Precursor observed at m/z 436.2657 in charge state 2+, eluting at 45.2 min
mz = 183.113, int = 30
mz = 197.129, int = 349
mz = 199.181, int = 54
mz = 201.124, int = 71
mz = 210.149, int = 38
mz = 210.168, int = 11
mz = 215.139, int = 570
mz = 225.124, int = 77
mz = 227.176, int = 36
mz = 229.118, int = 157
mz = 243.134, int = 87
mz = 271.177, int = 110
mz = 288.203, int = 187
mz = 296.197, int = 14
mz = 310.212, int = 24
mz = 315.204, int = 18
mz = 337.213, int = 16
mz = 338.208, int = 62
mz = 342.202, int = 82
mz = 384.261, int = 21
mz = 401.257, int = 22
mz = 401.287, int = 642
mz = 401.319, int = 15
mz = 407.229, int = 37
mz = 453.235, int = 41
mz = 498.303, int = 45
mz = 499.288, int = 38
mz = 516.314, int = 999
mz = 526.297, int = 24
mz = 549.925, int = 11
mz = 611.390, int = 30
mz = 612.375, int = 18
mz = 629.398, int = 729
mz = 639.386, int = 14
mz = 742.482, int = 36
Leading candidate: ELLDLIR
Certainty: weak, 50%
Next best: EILDLIR - weak, 50%
These differ only by I and L, which have the same mass.
Interpreted peaks, assuming the first:
199.181 LL-CO internal
201.124 LD-CO internal
215.139 a2+
225.124 b2-H2O+
227.176 LL internal
229.118 LD internal
243.134 b2+
271.177 y2-NH3+
288.203 y2+
315.204 y5++
338.208 b3-H2O+
342.202 LLD internal
384.261 y3-NH3+
401.287 y3+
453.235 b4-H2O+
498.303 y4-H2O+
499.288 y4-NH3+
516.314 y4+
611.390 y5-H2O+
612.375 y5-NH3+
629.398 y5+
742.482 y6+

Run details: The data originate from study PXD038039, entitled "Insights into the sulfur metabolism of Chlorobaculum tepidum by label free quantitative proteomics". The biological material was derived from Chlorobaculum tepidum TLS. Experimental condition: material: extracellular sulfur globules; time: 40 hours post incubation. Digestion enzyme: trypsin. Precursors were fragmented using HCD.